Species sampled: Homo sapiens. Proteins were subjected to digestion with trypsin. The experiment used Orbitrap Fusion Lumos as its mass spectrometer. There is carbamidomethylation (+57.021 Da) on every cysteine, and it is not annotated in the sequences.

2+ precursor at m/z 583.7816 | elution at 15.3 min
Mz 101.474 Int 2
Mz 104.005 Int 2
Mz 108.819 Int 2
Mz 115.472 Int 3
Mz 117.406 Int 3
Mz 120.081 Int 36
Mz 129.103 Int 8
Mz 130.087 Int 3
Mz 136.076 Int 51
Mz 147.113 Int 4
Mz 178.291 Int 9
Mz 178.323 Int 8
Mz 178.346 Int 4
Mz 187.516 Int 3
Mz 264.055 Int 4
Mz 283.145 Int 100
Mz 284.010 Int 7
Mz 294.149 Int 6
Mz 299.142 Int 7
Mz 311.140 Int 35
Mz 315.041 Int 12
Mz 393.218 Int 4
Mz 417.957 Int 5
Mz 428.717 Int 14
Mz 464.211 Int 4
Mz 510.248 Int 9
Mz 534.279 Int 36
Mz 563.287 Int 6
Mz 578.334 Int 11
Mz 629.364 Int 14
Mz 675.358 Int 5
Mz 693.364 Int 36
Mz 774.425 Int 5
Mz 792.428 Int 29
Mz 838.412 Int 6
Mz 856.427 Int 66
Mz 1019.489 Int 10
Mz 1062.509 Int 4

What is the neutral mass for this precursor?
The expression (m/z − 1.00728) × 2 evaluates to 1165.549 Da.

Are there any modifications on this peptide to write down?
Yes, this peptide has oxidation on M8.

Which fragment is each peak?
147.113 is y(1) +K; 294.149 is y(2) +M[+15.9949]; 393.218 is y(3) +V; 578.334 is y(5) +GK; 693.364 is y(6) +D; 856.427 is y(7) +Y; 428.717 is y(7)²⁺; 1019.489 is y(8) +Y; 510.248 is y(8)²⁺; 311.140 is b(2) +FY; 129.103 is y(1)-H2O; 130.087 is y(1)-NH3; 629.364 is y(6)-CH4SO; 675.358 is y(6)-H2O; 792.428 is y(7)-CH4SO; 838.412 is y(7)-H2O; 283.145 is a(2); 120.081 is imm F; 136.076 is imm Y

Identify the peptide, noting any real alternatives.
FYYDGKVM[+15.9949]K (near certain)

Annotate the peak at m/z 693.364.
That's y(6) at m/z 693.364, in other words the last 6 residues (DGKVMK), charge 1+.